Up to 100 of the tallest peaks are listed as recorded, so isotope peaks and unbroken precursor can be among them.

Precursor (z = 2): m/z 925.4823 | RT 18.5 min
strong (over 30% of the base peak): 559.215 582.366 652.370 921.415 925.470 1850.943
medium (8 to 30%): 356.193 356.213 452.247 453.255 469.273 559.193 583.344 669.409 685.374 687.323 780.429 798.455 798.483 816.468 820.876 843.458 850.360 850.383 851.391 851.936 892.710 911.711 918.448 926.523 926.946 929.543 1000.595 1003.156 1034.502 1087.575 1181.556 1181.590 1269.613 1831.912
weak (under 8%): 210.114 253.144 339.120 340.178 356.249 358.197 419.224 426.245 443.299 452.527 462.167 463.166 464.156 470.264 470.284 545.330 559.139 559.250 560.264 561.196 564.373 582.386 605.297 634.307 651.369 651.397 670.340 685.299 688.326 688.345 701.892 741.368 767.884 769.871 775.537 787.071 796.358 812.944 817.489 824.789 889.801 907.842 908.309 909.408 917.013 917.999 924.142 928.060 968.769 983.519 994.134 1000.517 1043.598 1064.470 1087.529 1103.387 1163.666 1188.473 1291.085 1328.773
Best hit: QVQLISFIAYKPPGC[Carbamidomethyl]E
Confidence: very high, 99%
Formula: C85H132N20O24S
Calculated mass: 1848.9444 Da
Error: +3.0 ppm
Measured neutral mass: 1848.950 Da
Order not shown by the fragments: Q1-Q3, P13-C15
Assignments: y8 (921.415), y5 (559.215), b6-NH3 (652.370), b5 (582.366), b8 (929.543), y10 (1181.556), y9 (1034.502), b3 (356.193), b4 (469.273), y7 (850.383), b15^2+ (851.936), y6 (687.323), b15-NH3^2+ (843.458), b4-NH3 (452.247), b9 (1000.595), b7-H2O (798.455), b7 (816.468), y6 isotope (688.326), y4 (462.167), b10 (1163.666), b6-H2O (651.397)

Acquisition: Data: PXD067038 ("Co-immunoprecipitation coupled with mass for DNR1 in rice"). Sample origin: Oryza sativa. Anti-Flag co-immunoprecipitation from ZH11/pAct::DNR1-Flag rice extract, 3xFlag peptide elution, SDS-PAGE, in-gel trypsin digestion; nanoLC (UltiMate 3000) Q-Exactive HF-X DDA, Mascot search. Sample details: strain: Zhonghua 11; genotype: pAct::DNR1-Flag transgenic; treatment: anti-Flag co-immunoprecipitation of DNR1-Flag; extract: anti-Flag immunoprecipitate, gel band. The sample was digested using trypsin. Fragmentation was done with CID.